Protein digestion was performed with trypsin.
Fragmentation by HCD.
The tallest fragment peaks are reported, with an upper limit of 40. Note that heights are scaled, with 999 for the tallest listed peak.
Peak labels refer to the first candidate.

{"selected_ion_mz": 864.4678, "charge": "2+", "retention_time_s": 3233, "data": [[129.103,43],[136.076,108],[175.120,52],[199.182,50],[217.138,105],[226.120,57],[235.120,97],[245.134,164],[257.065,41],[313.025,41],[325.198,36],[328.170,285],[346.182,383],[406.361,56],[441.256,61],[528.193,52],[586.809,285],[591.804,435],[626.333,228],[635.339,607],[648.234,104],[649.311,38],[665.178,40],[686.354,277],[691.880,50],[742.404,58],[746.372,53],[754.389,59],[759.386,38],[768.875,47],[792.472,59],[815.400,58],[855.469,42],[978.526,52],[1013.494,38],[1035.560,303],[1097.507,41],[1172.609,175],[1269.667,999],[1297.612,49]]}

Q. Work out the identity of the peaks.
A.
  136.076 immonium Y
  175.120 y1
  217.138 a2
  235.120 int. PH
  245.134 b2
  328.170 b3-H2O
  346.182 b3
  441.256 b4-H2O
  586.809 y10 2+
  626.333 y11-H2O 2+
  635.339 y11 2+
  691.880 y12 2+
  742.404 y13 2+
  792.472 y6
  855.469 precursor-H2O 2+
  978.526 y8
  1035.560 y9
  1172.609 y10
  1269.667 y11

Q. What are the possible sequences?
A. MLTLPHGADEVYILR (0.99)

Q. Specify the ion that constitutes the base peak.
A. That's y11 at m/z 1269.667, in other words the last 11 residues (PHGADEVYILR), charge 1+.

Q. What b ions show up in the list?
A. b2 and b3.